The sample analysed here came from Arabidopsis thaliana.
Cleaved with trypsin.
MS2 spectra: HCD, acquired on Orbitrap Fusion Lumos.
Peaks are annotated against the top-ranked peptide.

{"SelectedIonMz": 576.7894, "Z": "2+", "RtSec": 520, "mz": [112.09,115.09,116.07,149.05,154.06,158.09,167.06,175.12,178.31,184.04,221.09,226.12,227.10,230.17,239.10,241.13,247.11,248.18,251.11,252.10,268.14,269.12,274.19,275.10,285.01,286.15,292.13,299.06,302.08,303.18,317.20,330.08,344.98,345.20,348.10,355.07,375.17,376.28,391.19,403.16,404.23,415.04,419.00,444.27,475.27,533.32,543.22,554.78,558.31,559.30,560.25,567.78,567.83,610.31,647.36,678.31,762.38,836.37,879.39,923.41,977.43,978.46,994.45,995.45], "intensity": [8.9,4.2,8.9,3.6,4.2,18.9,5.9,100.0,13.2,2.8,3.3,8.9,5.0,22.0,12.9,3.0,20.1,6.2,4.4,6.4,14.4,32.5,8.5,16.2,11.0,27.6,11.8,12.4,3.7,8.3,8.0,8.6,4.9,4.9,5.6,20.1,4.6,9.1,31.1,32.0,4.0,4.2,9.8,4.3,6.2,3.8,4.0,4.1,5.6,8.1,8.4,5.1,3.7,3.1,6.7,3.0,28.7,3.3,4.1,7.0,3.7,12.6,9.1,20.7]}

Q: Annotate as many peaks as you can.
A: y1 +R = 175.12; y3 +TD = 391.19; y6 +TAD = 678.31; y8 +SA = 836.37; b1 +[TMT6plex]-S = 317.20; b2 +S = 404.23; b3 +A = 475.27; b5 +TA = 647.36; b6 +D = 762.38; b8 +TD = 978.46; y1-NH3 = 158.09; b4-H2O = 558.31; precursor-H2O(2+) = 567.78; R-NH3 immonium = 112.09; cleaved tag = 230.17

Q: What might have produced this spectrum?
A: [TMT6plex]-SSATADTDR (prob. 0.98)

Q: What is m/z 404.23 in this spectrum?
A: The ion observed at m/z 404.23 is b2. It represents the first 2 residues (SS), charge 1+.

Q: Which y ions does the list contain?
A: y1, y3, y6 and y8.

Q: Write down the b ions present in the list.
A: b1, b2, b3, b5, b6 and b8.

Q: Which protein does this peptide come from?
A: (thale cress) hypothetical protein (AT9943_LOCUS11870, A0A7G2ES73), residues 56 to 64; it is shared, with other genes numbering 1.